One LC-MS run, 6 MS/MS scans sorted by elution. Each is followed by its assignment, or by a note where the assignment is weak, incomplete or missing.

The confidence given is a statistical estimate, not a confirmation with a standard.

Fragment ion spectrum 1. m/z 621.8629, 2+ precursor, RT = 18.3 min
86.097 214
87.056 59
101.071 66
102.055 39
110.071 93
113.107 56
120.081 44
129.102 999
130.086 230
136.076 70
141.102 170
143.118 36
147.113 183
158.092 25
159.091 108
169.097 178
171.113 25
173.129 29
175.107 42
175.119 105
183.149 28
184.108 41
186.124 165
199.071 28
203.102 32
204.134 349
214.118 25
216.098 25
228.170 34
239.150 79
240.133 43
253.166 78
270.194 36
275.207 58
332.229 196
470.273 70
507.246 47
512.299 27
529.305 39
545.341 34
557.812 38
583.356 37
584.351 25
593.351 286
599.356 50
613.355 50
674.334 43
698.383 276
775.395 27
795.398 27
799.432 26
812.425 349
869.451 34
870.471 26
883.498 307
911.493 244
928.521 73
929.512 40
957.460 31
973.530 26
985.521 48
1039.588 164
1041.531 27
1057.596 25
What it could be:
* LRAEIDNVK[+57.0215]K, likely
* LRAEIDNVKK[+57.0215], long shot
Precursor neutral mass: 1241.711 Da
Annotated peaks (top candidate): 86.10 imm. L/I | 87.06 imm. N | 102.06 imm. E | 129.10 y(1)-H2O | 130.09 y(1)-NH3 | 147.11 y(1) | 253.17 b(2)-NH3 | 270.19 b(2) | 332.23 y(2) | 470.27 b(4) | 545.34 y(4) | 583.36 b(5) | 698.38 b(6) | 795.40 b(7)-NH3 | 812.43 b(7) | 883.50 a(8) | 911.49 b(8) | 973.53 y(8)

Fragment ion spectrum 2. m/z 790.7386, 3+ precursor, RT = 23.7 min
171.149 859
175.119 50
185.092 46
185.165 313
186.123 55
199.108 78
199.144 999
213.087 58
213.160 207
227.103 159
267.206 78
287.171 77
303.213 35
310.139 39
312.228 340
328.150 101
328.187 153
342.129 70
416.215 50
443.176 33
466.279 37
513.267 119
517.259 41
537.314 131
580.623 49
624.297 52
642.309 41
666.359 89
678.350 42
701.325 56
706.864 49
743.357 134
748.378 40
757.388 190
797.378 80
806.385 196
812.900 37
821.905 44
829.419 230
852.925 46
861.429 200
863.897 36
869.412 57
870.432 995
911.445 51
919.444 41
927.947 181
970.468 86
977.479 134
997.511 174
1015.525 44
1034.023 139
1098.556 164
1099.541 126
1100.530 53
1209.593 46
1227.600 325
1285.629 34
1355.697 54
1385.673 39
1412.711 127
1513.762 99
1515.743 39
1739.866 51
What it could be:
* VVIVDPETGKEM[+57.0215]SVYEAYRK, long shot
* VVIVDPETGK[+57.0215]EMSVYEAYRK, long shot
Precursor neutral mass: 2369.194 Da
Annotated peaks (top candidate): 171.15 a(2) | 199.14 b(2) | 287.17 internal-TGK | 303.21 y(2) | 310.14 internal-PET-H2O | 312.23 b(3) | 328.15 internal-PET | 328.19 internal-IVD | 342.13 internal-DPE | 416.22 internal-ETGK | 443.18 internal-DPET | 466.28 y(3) | 513.27 internal-PETGK | 537.31 y(4) | 642.31 internal-PETGKE | 666.36 y(5) | 678.35 b(12)++ | 829.42 y(6) | 852.93 b(15)++ | 911.45 y(7)-NH3 | 997.51 y(8)-H2O | 1015.53 y(8) | 1355.70 b(12)

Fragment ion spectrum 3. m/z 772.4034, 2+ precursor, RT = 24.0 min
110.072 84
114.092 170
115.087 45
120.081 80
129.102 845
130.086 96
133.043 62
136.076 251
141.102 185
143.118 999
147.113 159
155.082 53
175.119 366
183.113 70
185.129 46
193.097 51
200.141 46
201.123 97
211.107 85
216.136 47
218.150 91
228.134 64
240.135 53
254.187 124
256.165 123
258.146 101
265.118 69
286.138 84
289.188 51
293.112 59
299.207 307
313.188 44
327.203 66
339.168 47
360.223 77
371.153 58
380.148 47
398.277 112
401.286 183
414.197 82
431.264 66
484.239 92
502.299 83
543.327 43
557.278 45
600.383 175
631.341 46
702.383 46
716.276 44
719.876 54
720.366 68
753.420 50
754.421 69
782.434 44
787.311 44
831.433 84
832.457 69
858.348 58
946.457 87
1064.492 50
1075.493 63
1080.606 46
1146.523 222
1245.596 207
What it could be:
* [+57.0215]-IKVAEDEAEAAAAAK, likely
Precursor neutral mass: 1542.792 Da
Annotated peaks: 129.10 y(1)-H2O | 130.09 y(1)-NH3 | 143.12 a(1) | 147.11 y(1) | 200.14 y(2)-H2O | 201.12 y(2)-NH3 | 218.15 y(2) | 289.19 y(3) | 299.21 b(2) | 360.22 y(4) | 398.28 b(3) | 431.26 y(5) | 502.30 y(6) | 557.28 b(10)++ | 631.34 y(7) | 702.38 y(8) | 831.43 y(9) | 946.46 y(10) | 1075.49 y(11) | 1146.52 y(12) | 1245.60 y(13)

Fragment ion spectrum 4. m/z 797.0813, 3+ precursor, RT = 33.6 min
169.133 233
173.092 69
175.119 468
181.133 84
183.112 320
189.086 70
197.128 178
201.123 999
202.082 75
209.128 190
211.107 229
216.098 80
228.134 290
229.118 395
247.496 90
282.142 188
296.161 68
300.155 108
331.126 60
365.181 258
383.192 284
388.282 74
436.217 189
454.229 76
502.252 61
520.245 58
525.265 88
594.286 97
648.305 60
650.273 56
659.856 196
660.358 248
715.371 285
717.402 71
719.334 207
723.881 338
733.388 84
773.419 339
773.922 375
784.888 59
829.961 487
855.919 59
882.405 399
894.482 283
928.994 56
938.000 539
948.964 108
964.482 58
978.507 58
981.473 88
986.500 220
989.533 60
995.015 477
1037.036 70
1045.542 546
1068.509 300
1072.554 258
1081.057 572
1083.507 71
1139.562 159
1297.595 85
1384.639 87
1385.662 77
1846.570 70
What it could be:
* EVATNSELVQSGK[+57.0215]SEISELRR, toss-up
* EVATNSELVQSGKSEISE[+57.0215]LRR, long shot
Precursor neutral mass: 2388.222 Da
Annotated peaks (top candidate): 173.09 internal-AT | 175.12 y(1) | 201.12 a(2) | 202.08 internal-NS | 211.11 b(2)-H2O | 216.10 internal-TN | 228.13 internal-VQ | 229.12 b(2) | 282.14 b(3)-H2O | 300.16 b(3) | 331.13 internal-NSE | 383.19 b(4)-H2O | 659.86 y(11)++ | 660.36 y(11)++ iso1 | 715.37 y(12)-NH3++ | 723.88 y(12)++ | 773.42 y(13)++ | 773.92 y(13)++ iso1 | 829.96 y(14)++ | 894.48 y(15)++ | 928.99 y(16)-H2O++ | 938.00 y(16)++ | 986.50 y(17)-NH3++ | 989.53 y(8) | 995.02 y(17)++ | 1037.04 y(18)-NH3++ | 1045.54 y(18)++ | 1072.55 y(19)-NH3++ | 1081.06 y(19)++

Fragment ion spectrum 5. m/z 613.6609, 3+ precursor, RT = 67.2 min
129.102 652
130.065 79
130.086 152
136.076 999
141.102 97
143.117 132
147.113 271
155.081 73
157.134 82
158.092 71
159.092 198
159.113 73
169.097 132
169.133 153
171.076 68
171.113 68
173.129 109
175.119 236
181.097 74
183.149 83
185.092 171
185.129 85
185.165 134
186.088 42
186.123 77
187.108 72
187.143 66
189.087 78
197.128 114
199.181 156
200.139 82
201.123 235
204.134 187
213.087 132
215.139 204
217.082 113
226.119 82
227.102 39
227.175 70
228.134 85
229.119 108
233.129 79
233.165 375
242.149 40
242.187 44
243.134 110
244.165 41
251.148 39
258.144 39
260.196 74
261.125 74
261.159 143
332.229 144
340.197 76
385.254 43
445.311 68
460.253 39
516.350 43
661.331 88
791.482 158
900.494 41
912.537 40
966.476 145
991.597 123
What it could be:
* DPYTGQSVSLFQALK[+57.0215]K, toss-up
Precursor neutral mass: 1837.961 Da
Annotated peaks: 129.10 y(1)-H2O | 130.09 y(1)-NH3 | 136.08 imm. Y | 147.11 y(1) | 185.09 a(2) | 213.09 b(2) | 332.23 y(2) | 445.31 y(3) | 460.25 internal-LFQA | 516.35 y(4) | 791.48 y(6) | 991.60 y(8)

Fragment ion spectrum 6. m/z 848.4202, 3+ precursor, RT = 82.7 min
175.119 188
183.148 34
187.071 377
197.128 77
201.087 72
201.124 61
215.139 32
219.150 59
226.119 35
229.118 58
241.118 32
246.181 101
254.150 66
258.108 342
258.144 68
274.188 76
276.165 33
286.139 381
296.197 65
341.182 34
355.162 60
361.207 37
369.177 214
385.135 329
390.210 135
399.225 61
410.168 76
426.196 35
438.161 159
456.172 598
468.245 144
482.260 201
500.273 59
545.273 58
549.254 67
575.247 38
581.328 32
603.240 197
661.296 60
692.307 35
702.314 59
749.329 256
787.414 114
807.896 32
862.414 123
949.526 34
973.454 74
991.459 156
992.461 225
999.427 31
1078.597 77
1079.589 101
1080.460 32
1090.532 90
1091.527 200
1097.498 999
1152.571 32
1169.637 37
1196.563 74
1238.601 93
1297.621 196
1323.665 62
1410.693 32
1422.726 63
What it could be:
* SLGELYFLPRFYGHPC[+57.0215]PFEGR as its M+1 isotope, long shot
Precursor neutral mass: 2542.239 Da (M+1 peak)
Annotated peaks: 175.12 y(1) | 201.12 b(2) | 258.14 b(3) | 369.18 b(4)-H2O | 482.26 b(5)-H2O | 500.27 b(5) | 999.43 y(8) | 1091.53 b(18)++

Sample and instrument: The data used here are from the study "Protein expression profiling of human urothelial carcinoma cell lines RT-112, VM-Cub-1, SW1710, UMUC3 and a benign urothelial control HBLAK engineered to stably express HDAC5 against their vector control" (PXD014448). The sample was prepared from Homo sapiens. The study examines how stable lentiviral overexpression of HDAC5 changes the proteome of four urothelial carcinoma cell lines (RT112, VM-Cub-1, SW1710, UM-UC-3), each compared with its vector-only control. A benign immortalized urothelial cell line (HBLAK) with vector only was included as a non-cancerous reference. Sample details: strain: HBLAK; material: cultured cells; genotype: empty vector control; health: benign urothelial; medium: CnT-Prime epithelial culture medium. Proteolysis: trypsin. Spectra were recorded on Q Exactive using HCD fragmentation.